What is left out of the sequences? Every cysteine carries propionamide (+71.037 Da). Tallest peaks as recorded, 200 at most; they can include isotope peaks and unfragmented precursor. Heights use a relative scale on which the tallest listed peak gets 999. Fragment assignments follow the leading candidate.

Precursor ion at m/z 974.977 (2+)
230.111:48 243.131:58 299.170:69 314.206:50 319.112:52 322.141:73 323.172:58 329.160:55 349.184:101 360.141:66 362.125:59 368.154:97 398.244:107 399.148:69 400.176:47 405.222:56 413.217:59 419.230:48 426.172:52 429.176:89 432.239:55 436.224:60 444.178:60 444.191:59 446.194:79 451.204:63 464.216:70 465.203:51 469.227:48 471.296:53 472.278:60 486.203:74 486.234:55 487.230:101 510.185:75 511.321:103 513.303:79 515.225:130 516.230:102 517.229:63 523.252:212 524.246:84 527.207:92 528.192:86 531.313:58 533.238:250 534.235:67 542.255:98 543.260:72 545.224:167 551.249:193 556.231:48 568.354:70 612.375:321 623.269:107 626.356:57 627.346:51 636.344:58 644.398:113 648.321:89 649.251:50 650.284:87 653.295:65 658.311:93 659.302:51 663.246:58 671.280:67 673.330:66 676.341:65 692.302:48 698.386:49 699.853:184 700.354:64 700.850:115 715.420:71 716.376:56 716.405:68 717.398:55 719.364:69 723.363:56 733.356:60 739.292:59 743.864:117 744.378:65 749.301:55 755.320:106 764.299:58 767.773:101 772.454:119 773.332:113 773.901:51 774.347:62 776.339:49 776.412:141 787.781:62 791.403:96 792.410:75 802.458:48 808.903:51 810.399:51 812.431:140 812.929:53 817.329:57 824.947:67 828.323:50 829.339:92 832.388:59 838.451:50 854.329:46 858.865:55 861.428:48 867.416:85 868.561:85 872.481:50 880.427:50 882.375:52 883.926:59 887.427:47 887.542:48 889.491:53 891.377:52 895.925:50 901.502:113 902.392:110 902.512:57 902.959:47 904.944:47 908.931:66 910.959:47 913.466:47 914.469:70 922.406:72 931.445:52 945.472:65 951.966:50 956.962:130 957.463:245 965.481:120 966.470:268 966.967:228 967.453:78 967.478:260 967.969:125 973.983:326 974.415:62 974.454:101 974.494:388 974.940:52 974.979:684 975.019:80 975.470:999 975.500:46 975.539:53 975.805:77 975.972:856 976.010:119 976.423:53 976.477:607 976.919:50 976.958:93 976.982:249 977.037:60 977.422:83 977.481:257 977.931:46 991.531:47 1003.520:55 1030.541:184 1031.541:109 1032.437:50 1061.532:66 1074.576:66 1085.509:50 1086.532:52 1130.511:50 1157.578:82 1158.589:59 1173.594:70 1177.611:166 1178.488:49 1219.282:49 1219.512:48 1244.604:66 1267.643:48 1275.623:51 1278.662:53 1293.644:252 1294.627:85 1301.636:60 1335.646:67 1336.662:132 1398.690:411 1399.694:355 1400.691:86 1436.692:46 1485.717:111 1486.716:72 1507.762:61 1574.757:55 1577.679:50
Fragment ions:
mz,ion
349.18,y3
436.22,y4
523.25,y5
636.34,y6
723.36,y7
810.40,y8
957.46,y9
1157.58,y11
1244.60,y12
1301.64,y13
1398.69,y14
699.85,y14 2+
1485.72,y15
230.11,b3
464.22,b5
551.25,b6
446.19,b5-H2O
533.24,b6-H2O
774.35,b9-H2O
966.47,precursor-NH3 2+
322.14,internal SFS
700.35,y14 2+ isotope
966.97,precursor-NH3 2+ isotope
1158.59,y11 isotope
1399.69,y14 isotope
1400.69,y14 2nd isotope
1486.72,y15 isotope
Rank 1: AASFSSPGSSLFSSLSSAMK [99%]
Molecular formula: C84H133N21O30S
Explained intensity: 18%
Bond coverage: 13 of 19
Protein: Synapsin-3 (SYN3, O14994)
Position in protein: 49-68
Protein's organism: Homo sapiens
Precursor neutral mass: 1947.939 Da
Residues the ladder does not order: A1-S3, F4-S5, S10-L11, A18-K20

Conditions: The sample was obtained from Homo sapiens. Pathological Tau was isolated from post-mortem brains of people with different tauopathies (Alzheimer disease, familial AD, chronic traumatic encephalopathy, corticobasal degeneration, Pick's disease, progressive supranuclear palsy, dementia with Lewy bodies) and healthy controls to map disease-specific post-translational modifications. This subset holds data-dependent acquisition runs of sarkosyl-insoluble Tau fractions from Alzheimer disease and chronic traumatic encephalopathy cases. Enzyme: trypsin. MS/MS acquired on timsTOF Pro.